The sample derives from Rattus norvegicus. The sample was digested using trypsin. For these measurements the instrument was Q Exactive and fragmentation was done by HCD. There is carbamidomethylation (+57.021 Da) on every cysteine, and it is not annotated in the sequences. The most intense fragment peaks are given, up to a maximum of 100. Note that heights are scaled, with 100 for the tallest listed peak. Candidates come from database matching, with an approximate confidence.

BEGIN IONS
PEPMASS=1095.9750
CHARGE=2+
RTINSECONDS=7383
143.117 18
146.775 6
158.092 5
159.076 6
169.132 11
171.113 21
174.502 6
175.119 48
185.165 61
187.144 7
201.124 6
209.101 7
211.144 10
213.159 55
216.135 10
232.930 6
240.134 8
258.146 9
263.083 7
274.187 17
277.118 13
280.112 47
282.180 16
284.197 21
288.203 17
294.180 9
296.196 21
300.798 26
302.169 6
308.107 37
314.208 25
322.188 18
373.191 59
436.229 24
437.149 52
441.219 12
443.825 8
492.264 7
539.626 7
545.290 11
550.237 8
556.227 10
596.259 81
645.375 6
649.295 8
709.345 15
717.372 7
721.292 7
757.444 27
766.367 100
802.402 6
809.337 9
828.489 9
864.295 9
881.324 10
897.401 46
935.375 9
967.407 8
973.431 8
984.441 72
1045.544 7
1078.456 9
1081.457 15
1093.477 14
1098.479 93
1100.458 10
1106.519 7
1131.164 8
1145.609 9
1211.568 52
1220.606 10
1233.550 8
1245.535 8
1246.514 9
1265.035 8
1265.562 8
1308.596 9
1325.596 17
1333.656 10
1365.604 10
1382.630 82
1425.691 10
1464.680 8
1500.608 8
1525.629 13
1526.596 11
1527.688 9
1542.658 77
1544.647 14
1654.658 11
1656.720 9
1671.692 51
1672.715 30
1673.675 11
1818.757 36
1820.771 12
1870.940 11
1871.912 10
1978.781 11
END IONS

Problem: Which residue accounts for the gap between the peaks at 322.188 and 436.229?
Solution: Between the peaks lies a gap of 114.041, matching asparagine (N), for which the residue mass is 114.043.

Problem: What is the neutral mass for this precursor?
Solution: (m/z − 1.00728) × 2 = 2189.935 Da.

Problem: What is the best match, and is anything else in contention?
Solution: LVCFECGNLNSMGICNFR [probable, 90%]

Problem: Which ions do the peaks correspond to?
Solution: {"175.12": "y1", "322.19": "y2", "436.23": "y3", "596.26": "y4", "709.35": "y5", "766.37": "y6", "897.40": "y7", "984.44": "y8", "1098.48": "y9", "1211.57": "y10", "1325.60": "y11", "1382.63": "y12", "1542.66": "y13", "1671.69": "y14", "1818.76": "y15", "1978.78": "y16", "213.16": "b2", "373.19": "b3", "649.30": "b5", "809.34": "b6", "1093.48": "b9", "158.09": "y1-NH3", "967.41": "y8-NH3", "1081.46": "y9-NH3", "1308.60": "y11-NH3", "1365.60": "y12-NH3", "1525.63": "y13-NH3", "1654.66": "y14-NH3", "185.17": "a2", "143.12": "GI-CO internal", "171.11": "GI internal", "277.12": "FE internal", "280.11": "CF-CO internal", "308.11": "CF internal", "437.15": "CFE internal"}

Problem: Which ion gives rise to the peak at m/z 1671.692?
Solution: mz=1671.692; ion=y14; description=the last 14 residues (ECGNLNSMGICNFR), charge 1+

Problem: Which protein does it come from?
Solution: Urinary protein 4 (LOC100360095, D3ZIF6), residues 22 to 39.

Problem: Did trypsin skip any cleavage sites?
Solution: Missed sites: 0.

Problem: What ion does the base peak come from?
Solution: You are looking at y6 at m/z 766.367, which corresponds to the last 6 residues (GICNFR), charge 1+.